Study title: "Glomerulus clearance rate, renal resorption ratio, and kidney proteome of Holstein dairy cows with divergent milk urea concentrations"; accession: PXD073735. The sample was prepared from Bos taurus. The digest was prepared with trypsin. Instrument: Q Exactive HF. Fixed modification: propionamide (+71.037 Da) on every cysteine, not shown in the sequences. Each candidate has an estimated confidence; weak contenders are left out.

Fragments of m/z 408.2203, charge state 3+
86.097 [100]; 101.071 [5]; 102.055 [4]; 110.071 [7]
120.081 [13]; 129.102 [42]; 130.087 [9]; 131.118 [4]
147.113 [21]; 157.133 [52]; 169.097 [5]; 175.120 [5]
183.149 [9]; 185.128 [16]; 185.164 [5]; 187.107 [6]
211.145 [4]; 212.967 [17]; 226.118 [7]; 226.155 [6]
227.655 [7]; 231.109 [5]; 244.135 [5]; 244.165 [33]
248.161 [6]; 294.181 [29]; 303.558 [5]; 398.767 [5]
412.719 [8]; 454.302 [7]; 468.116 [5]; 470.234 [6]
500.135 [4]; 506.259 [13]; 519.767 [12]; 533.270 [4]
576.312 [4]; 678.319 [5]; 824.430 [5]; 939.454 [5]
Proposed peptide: ALVDKW(kyn)PDFK
Assignment confidence: 0.90
Alternative assignments: none found
PTMs: oxidation to kynurenine on W6; Calculated monoisotopic mass: 1221.6394 Da; Cleavages seen: 7 of 9; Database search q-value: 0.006; Measured neutral mass: 1221.639 Da; Order not fixed by the main ion series: K5-W6, P7-D8
Fragment annotation:
86.097 [100] [imm(L/I)]; 101.071 [5] [n/a]; 102.055 [4] [n/a]; 110.071 [7] [n/a]
120.081 [13] [imm(F)]; 129.102 [42] [y1-H2O]; 130.087 [9] [y1-NH3]; 131.118 [4] [n/a]
147.113 [21] [y1]; 157.133 [52] [a2]; 169.097 [5] [n/a]; 175.120 [5] [n/a]
183.149 [9] [n/a]; 185.128 [16] [b2]; 185.164 [5] [n/a]; 187.107 [6] [n/a]
211.145 [4] [n/a]; 212.967 [17] [n/a]; 226.118 [7] [n/a]; 226.155 [6] [n/a]
227.655 [7] [n/a]; 231.109 [5] [n/a]; 244.135 [5] [n/a]; 244.165 [33] [n/a]
248.161 [6] [n/a]; 294.181 [29] [y2]; 303.558 [5] [n/a]; 398.767 [5] [n/a]
412.719 [8] [y6^2+]; 454.302 [7] [n/a]; 468.116 [5] [n/a]; 470.234 [6] [y7^2+]
500.135 [4] [n/a]; 506.259 [13] [y4]; 519.767 [12] [y8^2+]; 533.270 [4] [VDKW(kyn) internal]
576.312 [4] [y9^2+]; 678.319 [5] [y5-H2O]; 824.430 [5] [y6]; 939.454 [5] [y7]